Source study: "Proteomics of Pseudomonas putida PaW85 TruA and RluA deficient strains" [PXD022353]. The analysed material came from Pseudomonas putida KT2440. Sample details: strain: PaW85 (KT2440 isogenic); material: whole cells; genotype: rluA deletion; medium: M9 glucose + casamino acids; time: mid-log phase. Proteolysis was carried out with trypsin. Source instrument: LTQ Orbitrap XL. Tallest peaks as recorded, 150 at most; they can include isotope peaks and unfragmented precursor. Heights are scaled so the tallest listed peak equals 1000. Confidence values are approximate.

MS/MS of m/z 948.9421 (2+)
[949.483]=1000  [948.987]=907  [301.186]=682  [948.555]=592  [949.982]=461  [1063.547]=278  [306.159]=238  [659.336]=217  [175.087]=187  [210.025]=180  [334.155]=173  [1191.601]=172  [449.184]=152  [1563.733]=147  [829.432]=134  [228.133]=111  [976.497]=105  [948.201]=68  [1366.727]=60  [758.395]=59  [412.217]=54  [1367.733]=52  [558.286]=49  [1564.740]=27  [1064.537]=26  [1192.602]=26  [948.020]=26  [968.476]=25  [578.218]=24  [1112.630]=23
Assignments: 301.19 is y3 | 558.29 is y5 | 659.34 is y6 | 758.40 is y7 | 829.43 is y8 | 976.50 is y9 | 1063.55 is y10 | 1191.60 is y11 | 1563.73 is y14 | 334.16 is b2 | 449.18 is b3 | 578.22 is b4 | 412.22 is y4-17 | 306.16 is a2 | 1192.60 is y11 M+1 | 1564.74 is y14 M+1
Interpretation: FWDEQQSFAVTEQPGK
Conf.: 99%
Chemical formula: C86H121N21O28
Calculated mass: 1895.8690 Da
Precursor error: +0.3 ppm
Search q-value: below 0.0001
Protein: Leucine--tRNA ligase (leuS, Q88DN1)
Measured neutral mass: 1895.870 Da
Order taken from the database: F1-W2, E12-Q13, P14-K16